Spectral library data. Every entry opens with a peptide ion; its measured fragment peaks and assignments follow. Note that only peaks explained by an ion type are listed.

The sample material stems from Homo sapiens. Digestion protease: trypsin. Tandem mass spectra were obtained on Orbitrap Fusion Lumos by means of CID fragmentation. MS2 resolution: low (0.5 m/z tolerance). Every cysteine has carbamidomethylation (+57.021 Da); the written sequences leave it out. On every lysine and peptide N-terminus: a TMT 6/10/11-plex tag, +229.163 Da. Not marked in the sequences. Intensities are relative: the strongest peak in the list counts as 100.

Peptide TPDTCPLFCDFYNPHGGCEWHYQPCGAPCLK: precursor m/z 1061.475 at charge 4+
<peaks>
m/z 543.34; rel_int 18; ann b3
m/z 566.42; rel_int 38; ann y8++
m/z 746.44; rel_int 100; ann y4
m/z 747.43; rel_int 37; ann y4 isotope
m/z 804.29; rel_int 27; ann b5
m/z 874.28; rel_int 35; ann y6
m/z 995.69; rel_int 31; ann b22+++
m/z 1014.48; rel_int 23; ann b7
m/z 1034.40; rel_int 18; ann y7
m/z 1131.65; rel_int 99; ann y8
m/z 1132.57; rel_int 62; ann y8 isotope
m/z 1143.73; rel_int 49; ann y17++
m/z 1161.48; rel_int 27; ann b8
m/z 1192.34; rel_int 49; ann y18++
m/z 1249.70; rel_int 36; ann b19++
m/z 1342.84; rel_int 17; ann b20++
m/z 1411.38; rel_int 20; ann b21++
m/z 1436.64; rel_int 18; ann b10
m/z 1493.08; rel_int 22; ann b22++
m/z 1556.96; rel_int 30; ann b23++
</peaks>
Est. probability: 0.99

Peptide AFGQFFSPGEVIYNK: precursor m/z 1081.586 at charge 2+
<peaks>
m/z 490.29; rel_int 32; ann y2
m/z 633.37; rel_int 59; ann b4
m/z 653.29; rel_int 57; ann y3
m/z 752.41; rel_int 66; ann a5
m/z 766.41; rel_int 30; ann y4
m/z 780.40; rel_int 59; ann b5
m/z 927.54; rel_int 76; ann b6
m/z 996.49; rel_int 39; ann b7-H2O
m/z 1014.56; rel_int 85; ann b7
m/z 1148.71; rel_int 100; ann y8
m/z 1235.67; rel_int 55; ann y9
m/z 1382.77; rel_int 53; ann y10
</peaks>
Est. probability: 0.99

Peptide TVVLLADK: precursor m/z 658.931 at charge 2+
<peaks>
m/z 331.27; rel_int 22; ann b1
m/z 376.24; rel_int 100; ann y1
m/z 430.30; rel_int 33; ann b2
m/z 491.26; rel_int 20; ann y2
m/z 529.33; rel_int 54; ann b3
m/z 544.33; rel_int 15; ann y3-H2O
m/z 562.33; rel_int 50; ann y3
m/z 642.49; rel_int 68; ann b4
m/z 650.03; rel_int 56; ann prec-H2O++
m/z 675.38; rel_int 39; ann y4
m/z 755.53; rel_int 47; ann b5
m/z 788.48; rel_int 45; ann y5
m/z 826.47; rel_int 30; ann b6
m/z 887.69; rel_int 45; ann y6
m/z 941.58; rel_int 76; ann b7
m/z 942.65; rel_int 15; ann b7 isotope
m/z 986.66; rel_int 21; ann y7
</peaks>
Est. probability: 0.99